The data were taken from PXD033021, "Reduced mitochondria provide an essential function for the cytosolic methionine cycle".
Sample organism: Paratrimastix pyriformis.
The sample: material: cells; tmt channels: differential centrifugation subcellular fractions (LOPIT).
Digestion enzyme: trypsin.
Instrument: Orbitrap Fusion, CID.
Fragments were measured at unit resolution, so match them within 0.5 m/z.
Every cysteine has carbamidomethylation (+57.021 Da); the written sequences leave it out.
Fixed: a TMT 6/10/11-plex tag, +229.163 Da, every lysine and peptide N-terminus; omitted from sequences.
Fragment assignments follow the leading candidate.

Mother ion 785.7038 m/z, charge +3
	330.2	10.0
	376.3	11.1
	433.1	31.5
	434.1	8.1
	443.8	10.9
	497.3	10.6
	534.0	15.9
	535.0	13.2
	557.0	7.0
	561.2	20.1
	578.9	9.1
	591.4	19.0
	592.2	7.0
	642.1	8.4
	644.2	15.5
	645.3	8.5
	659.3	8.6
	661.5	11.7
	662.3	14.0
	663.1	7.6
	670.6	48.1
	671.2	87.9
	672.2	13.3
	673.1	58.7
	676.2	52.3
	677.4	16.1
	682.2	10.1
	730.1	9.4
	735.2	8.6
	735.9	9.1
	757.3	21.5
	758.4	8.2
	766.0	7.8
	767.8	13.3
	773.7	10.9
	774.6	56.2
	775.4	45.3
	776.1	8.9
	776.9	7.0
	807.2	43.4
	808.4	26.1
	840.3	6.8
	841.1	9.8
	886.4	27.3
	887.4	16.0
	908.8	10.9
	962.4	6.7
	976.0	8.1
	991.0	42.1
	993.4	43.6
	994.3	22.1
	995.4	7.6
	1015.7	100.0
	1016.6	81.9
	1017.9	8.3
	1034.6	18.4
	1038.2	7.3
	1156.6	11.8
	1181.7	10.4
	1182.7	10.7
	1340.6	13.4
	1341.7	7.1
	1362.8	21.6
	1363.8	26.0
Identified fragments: 376.3 = y3, 433.1 = y4, 434.1 = y4 M+1, 497.3 = y8(2+), 557.0 = b7(2+), 561.2 = y5, 578.9 = y9(2+), 591.4 = b8-H2O(2+), 644.2 = b3, 645.3 = b3 M+1, 659.3 = y6-NH3, 671.2 = y11(2+), 673.1 = b9-H2O(2+), 676.2 = y6, 677.4 = y6 M+1, 682.2 = b9(2+), 735.2 = y12(2+), 757.3 = b4, 758.4 = b4 M+1, 766.0 = b10-H2O(2+), 774.6 = b10(2+), 807.2 = y7, 808.4 = y7 M+1, 840.3 = b11(2+), 886.4 = b5, 887.4 = b5 M+1, 993.4 = y8, 994.3 = y8 M+1, 1015.7 = b6, 1016.6 = b6 M+1, 1156.6 = y9, 1340.6 = y11, 1341.7 = y11 M+1
Possible peptides:
  WLDIEEPSYWMDQGSNR, probability 99%
Molecular formula: C102[13C]4H152N25[15N]O33S
Calculated monoisotopic mass: 2354.0840 Da
Error: +2.3 ppm
Bond coverage: 12 of 16
Taxon: Paratrimastix pyriformis
Measured neutral mass: 2354.090 Da
Termini: one end was not made by the enzyme
Residues whose order the peaks leave open: W1-D3, S15-R17